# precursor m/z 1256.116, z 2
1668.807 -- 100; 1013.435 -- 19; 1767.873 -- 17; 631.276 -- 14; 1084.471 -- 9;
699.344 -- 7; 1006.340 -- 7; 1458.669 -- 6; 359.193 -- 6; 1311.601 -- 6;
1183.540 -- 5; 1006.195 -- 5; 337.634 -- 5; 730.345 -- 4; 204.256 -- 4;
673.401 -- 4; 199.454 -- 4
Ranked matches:
- IGMAEEIVPLFQVAWN(-17.03)DAANPDK: very weak
- IGMAEEIVPLFQVAWNDAAN(-17.03)PDK: very weak
Localization is not certain.
Observed mass: 2510.217 Da
Fragment annotation, taking the likeliest candidate: y3 = 359.193, b6 = 631.276, y7 = 730.345, y9 = 1013.435, y10 = 1084.471, y11 = 1183.540, y12 = 1311.601, y13 = 1458.669, y15 = 1668.807, y16 = 1767.873

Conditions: Species sampled: Saccharomyces cerevisiae. Sample details: material: affinity pull-down eluate. Digestion of the proteins employed trypsin. Recorded on Orbitrap Fusion Lumos. Processing: isotope clusters collapsed and converted to charge 1; other peaks left as measured.